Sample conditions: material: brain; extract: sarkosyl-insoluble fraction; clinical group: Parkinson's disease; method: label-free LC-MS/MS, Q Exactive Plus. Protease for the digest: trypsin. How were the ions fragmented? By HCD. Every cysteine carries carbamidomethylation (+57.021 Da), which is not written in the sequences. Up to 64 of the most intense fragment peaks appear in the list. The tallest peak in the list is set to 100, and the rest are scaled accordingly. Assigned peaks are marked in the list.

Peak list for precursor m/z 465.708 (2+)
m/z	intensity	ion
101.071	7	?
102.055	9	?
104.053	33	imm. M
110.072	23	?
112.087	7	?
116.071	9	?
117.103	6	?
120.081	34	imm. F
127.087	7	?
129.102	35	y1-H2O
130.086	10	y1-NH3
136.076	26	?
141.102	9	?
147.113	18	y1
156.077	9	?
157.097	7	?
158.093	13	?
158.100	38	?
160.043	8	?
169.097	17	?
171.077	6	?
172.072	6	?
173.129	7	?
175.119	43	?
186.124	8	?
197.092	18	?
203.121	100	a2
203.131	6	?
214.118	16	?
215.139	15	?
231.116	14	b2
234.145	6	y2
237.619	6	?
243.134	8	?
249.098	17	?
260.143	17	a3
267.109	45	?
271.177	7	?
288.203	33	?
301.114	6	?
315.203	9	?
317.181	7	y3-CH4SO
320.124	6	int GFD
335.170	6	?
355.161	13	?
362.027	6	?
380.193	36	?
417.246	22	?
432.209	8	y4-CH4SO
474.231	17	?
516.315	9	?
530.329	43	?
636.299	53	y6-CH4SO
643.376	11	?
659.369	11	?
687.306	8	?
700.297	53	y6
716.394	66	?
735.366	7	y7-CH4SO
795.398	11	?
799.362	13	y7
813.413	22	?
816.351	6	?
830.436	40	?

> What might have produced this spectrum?
MVGFDM[+15.9949]SK (prob. 0.99)

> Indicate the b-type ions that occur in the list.
b2.